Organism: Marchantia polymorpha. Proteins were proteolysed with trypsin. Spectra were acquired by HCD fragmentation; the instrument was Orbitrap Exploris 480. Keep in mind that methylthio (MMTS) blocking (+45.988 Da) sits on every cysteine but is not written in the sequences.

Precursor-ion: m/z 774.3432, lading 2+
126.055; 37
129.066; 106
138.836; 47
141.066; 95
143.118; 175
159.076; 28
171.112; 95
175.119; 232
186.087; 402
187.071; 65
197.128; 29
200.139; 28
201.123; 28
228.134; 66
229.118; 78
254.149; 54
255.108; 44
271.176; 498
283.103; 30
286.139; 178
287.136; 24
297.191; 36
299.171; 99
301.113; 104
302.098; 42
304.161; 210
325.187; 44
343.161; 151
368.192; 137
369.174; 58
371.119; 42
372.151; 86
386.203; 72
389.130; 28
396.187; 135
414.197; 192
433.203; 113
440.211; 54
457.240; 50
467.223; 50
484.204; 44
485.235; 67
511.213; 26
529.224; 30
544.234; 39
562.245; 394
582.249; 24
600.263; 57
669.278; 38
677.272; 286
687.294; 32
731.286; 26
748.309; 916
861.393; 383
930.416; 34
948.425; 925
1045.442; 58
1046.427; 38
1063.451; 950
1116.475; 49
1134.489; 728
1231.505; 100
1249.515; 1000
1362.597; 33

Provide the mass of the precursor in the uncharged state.
1546.672 Da, the result of (m/z minus 1.00728) times 2.

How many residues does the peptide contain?
Residues: 15.

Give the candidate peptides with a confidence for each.
AGGLDADSIADEEER (confidence 0.99)

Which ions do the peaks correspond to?
129.07 b2+, 143.12 int(GL-CO), 159.08 int(DA-CO), 171.11 int(GL), 175.12 y1+, 186.09 b3+, 187.07 int(DA), 201.12 int(SI), 228.13 int(GGL), 229.12 int(LD), 271.18 a4+, 286.14 int(GLD), 287.14 y2-NH3+, 299.17 b4+, 302.10 int(DAD), 304.16 y2+, 343.16 int(GGLD), 386.20 a5+, 389.13 int(DADS), 396.19 b5-H2O+, 414.20 b5+, 433.20 y3+, 457.24 a6+, 467.22 b6-H2O+, 485.24 b6+, 544.23 y4-H2O+, 562.25 y4+, 582.25 b7-H2O+, 600.26 b7+, 669.28 b8-H2O+, 677.27 y5+, 687.29 b8+, 731.29 y6-NH3+, 748.31 y6+, 861.39 y7+, 930.42 y8-H2O+, 948.43 y8+, 1045.44 y9-H2O+, 1046.43 y9-NH3+, 1063.45 y9+, 1116.48 y10-H2O+, 1134.49 y10+, 1231.51 y11-H2O+, 1249.52 y11+, 1362.60 y12+

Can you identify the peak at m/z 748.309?
At m/z 748.309 the ion is y6+, which denotes the last 6 residues (ADEEER), charge 1+.